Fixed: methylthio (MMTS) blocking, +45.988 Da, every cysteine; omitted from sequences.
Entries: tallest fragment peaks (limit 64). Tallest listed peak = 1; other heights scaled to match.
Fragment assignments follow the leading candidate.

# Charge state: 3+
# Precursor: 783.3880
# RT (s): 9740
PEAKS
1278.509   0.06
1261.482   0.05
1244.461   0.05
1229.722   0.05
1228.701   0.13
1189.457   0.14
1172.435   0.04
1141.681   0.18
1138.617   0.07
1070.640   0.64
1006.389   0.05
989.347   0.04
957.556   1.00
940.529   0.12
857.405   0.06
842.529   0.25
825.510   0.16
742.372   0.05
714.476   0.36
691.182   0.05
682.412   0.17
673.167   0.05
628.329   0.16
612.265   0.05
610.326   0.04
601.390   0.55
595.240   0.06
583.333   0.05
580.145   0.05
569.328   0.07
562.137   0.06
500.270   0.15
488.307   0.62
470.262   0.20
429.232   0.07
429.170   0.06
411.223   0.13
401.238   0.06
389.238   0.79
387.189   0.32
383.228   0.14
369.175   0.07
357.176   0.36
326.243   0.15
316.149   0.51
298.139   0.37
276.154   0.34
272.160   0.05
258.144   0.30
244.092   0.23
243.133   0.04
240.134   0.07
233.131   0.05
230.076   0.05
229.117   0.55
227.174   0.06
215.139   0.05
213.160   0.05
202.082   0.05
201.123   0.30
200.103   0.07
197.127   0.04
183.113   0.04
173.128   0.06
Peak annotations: 276.154: y2 +EK; 389.238: y3 +L; 488.307: y4 +V; 601.390: y5 +L; 714.476: y6 +L; 842.529: y7 +Q; 957.556: y8 +D; 1070.640: y9 +L; 1141.681: y10 +A; 1228.701: y11 +S; 229.117: b2 +ID; 316.149: b3 +S; 429.232: b4 +L; 500.270: b5 +A; 628.329: b6 +Q; 742.372: b7 +N; 857.405: b8 +D; 1006.389: b9 +C; 1278.509: b12 +NSA; 258.144: y2-H2O; 825.510: y7-NH3; 940.529: y8-NH3; 298.139: b3-H2O; 411.223: b4-H2O; 1189.457: b11-H2O; 1261.482: b12-NH3; 201.123: a2; 401.238: a4; 200.103: internal AQ; 202.082: internal NS; 213.160: internal LV; 215.139: internal LE-CO; 227.174: internal LL; 230.076: internal ND; 243.133: internal LE; 244.092: internal DQ; 272.160: internal SLA; 326.243: internal LLV; 357.176: internal LDQ; 387.189: internal DSLA; 429.170: internal AQND; 470.262: internal LDQL
Suggested sequence: IDSLAQNDCNSALDQLLVLEK [confident, 99%]
PTMs: only the fixed ones; Calculated monoisotopic mass: 2347.1399 Da; Error: +0.9 ppm; Share of listed intensity explained: 88%; Bonds covered: 18 of 20; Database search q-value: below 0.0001; From protein: 26S proteasome regulatory subunit RPN5 (RPN5, Q12250); Position in protein: 24-44; Observed mass: 2347.142 Da; Residues whose order the peaks leave open: I1-D2, E20-K21

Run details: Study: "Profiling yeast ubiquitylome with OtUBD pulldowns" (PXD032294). The sample originates from Saccharomyces cerevisiae. Protease for the digest: trypsin. The experiment used Q Exactive as its mass spectrometer.